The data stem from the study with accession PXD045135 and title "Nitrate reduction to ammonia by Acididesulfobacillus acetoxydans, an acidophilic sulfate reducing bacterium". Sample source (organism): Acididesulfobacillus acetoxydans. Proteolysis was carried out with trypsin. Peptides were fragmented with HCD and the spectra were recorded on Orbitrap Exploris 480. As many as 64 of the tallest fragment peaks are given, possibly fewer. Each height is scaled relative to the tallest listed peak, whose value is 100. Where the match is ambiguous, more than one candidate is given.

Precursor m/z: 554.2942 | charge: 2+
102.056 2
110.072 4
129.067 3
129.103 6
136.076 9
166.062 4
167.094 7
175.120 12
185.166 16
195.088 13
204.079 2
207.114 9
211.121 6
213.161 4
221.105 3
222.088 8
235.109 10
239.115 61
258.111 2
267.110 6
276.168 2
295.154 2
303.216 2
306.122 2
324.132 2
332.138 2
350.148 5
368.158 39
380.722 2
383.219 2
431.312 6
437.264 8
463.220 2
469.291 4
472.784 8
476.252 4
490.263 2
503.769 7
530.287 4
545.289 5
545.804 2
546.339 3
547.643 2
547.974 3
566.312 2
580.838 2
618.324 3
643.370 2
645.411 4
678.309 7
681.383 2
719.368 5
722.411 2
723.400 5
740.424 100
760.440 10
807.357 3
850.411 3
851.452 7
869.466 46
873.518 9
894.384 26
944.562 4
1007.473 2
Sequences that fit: {"THEPIFAHR": "99%"}
Bonds covered: 7 of 8
Measured neutral mass: 1106.574 Da
Annotated peaks: 740.42 y6, 239.12 b2, 869.47 y7, 368.16 b3, 175.12 y1, 851.45 y7-18, 503.77 y8^2+, 267.11 int(HE), 211.12 a2, 723.40 y6-17, 350.15 b3-18, 545.29 p-18^2+, 110.07 immonium H, 530.29 y4, 221.11 b2-18, 383.22 y3, 643.37 y5, 102.06 immonium E, 295.15 y2-17, 566.31 int(PIFAH)
Probably mixed in: VLSESDAETR, charge 2, m/z 553.77; its peaks: 213.16 b2, 276.17 y2, 476.25 y4, 678.31 y6, 807.36 y7, 894.38 y8, 1007.47 y9